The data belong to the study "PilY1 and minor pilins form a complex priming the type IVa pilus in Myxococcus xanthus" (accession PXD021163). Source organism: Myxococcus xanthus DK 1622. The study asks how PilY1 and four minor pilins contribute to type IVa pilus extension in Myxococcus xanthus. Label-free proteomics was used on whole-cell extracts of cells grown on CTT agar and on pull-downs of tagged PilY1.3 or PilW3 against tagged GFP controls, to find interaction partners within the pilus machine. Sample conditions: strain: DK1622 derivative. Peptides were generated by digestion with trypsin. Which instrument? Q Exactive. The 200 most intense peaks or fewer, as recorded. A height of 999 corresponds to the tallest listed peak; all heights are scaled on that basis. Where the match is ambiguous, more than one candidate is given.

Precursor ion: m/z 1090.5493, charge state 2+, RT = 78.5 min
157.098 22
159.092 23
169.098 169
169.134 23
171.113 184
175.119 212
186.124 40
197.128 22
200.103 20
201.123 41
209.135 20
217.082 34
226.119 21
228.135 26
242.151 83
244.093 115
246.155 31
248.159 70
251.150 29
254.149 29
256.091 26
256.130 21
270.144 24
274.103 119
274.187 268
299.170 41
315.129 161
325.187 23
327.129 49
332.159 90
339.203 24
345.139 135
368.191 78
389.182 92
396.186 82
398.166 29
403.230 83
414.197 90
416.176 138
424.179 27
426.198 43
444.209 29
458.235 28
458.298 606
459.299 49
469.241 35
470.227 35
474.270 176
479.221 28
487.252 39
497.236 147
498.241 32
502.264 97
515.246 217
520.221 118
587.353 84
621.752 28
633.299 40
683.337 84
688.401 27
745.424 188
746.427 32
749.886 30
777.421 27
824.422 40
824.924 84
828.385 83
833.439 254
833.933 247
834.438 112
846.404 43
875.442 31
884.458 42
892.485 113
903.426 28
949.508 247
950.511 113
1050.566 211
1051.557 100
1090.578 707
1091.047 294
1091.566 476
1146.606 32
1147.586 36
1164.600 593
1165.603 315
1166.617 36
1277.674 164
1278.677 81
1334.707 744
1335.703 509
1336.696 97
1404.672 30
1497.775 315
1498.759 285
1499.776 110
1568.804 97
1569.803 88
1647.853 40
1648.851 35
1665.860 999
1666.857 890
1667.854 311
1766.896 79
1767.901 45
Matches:
* VAAGDTPAYGINTGFGTLAEVR [almost certain]
Formula: C96H150N26O32
Error: -3.2 ppm
Bond coverage: 20 of 21
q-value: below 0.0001
Source protein: Histidine ammonia-lyase (hutH, Q1D6R1)
Taxon: Myxococcus xanthus
Measured neutral mass: 2179.084 Da
Stretches of unproven order: V1-A2
What each peak is: internal PA (169.098) | b(2) (171.113) | y(1) (175.119) | internal AAG (200.103) | internal DT (217.082) | internal IN (228.135) | b(3) (242.151) | internal AGD (244.093) | internal GDT-H2O (256.091) | internal TPA (270.144) | internal GDT (274.103) | y(2) (274.187) | b(4) (299.170) | internal AAGD (315.129) | internal PAY (332.159) | internal AGDT (345.139) | internal PAYG (389.182) | b(5)-H2O (396.186) | y(3) (403.230) | b(5) (414.197) | y(4) (474.270) | a(6) (487.252) | b(6)-H2O (497.236) | b(6)-H2O iso1 (498.241) | internal PAYGI (502.264) | b(6) (515.246) | y(5) (587.353) | b(8) (683.337) | y(6) (688.401) | y(7) (745.424) | y(7) iso1 (746.427) | y(16)-H2O^2 (824.422) | y(16)-NH3^2 (824.924) | b(9)-H2O (828.385) | y(16)^2 (833.439) | y(16)^2 iso1 (833.933) | y(16)^2 iso2 (834.438) | b(9) (846.404) | y(17)-NH3^2 (875.442) | y(8) (892.485) | b(10) (903.426) | y(9) (949.508) | y(9) iso1 (950.511) | y(10) (1050.566) | y(11)-H2O (1146.606) | y(11)-NH3 (1147.586) | y(11) (1164.600) | y(11) iso1 (1165.603) | y(12) (1277.674) | y(12) iso1 (1278.677) | y(13) (1334.707) | y(13) iso1 (1335.703) | y(13) iso2 (1336.696) | y(14) (1497.775) | y(15) (1568.804) | y(15) iso1 (1569.803) | y(16)-H2O (1647.853) | y(16)-H2O iso1 (1648.851) | y(16) (1665.860) | y(16) iso1 (1666.857) | y(16) iso2 (1667.854) | y(17) (1766.896) | y(17) iso1 (1767.901)